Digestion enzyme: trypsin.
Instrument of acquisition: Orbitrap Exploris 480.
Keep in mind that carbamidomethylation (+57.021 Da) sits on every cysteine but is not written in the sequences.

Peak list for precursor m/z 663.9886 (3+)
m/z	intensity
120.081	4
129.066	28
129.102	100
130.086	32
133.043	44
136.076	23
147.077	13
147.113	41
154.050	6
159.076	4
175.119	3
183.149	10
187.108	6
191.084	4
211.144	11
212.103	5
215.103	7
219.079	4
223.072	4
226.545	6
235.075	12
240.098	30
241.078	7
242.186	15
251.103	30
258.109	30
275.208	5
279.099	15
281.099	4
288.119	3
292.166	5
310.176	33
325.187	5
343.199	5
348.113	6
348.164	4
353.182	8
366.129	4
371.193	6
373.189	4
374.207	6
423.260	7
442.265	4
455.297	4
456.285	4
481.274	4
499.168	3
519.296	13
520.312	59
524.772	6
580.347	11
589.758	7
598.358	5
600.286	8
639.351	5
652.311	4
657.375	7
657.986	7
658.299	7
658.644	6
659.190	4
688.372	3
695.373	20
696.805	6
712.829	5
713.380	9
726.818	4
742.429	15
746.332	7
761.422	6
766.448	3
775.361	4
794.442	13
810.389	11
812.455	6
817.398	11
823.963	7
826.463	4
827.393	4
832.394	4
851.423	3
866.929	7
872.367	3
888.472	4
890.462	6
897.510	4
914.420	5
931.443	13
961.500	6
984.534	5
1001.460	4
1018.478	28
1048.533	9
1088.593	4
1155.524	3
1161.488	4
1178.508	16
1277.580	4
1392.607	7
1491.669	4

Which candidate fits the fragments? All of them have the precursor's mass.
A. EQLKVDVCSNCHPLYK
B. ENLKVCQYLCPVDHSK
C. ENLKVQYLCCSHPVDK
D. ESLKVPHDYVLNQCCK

Candidate A, EQLKVDVCSNCHPLYK.

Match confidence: very high, 99%
Annotated peaks:
  129.102 y(1)-H2O
  520.312 y(4)
  133.043 imm(C(cam))
  147.113 y(1)
  310.176 y(2)
  130.086 y(1)-NH3
  240.098 b(2)-H2O
  258.109 b(2)
  1018.478 y(8)
  136.076 imm(Y)
  695.373 b(6)-H2O
  1178.508 y(9)
  242.186 LK internal
  794.442 b(7)-H2O
  931.443 y(7)
  147.077 y(2)-NH3²⁺
  580.347 b(5)-H2O
  211.144 PL internal
  817.398 y(6)
  810.389 y(13)²⁺
  183.149 PL-CO internal
  713.380 b(6)
  353.182 b(3)-H2O
  215.103 VD internal
  658.299 b(11)-H2O²⁺
  589.758 y(9)²⁺
  241.078 b(2)-NH3
  746.332 y(12)²⁺
  657.375 y(5)
  657.986 prec-H2O³⁺
  866.929 y(14)²⁺
  1392.607 y(11)
  423.260 y(3)
  187.108 VD-CO internal
  812.455 b(7)
  374.207 PLY internal
  696.805 y(11)²⁺
  371.193 b(3)
  292.166 y(2)-H2O
  598.358 b(5)
  914.420 y(7)-NH3
  343.199 a(3)
  1161.488 y(9)-NH3
  442.265 KVDV internal
  1001.460 y(8)-NH3
  726.818 b(12)-H2O²⁺
  832.394 b(14)-NH3²⁺
  1491.669 y(12)
  481.274 b(4)-H2O
  1277.580 y(10)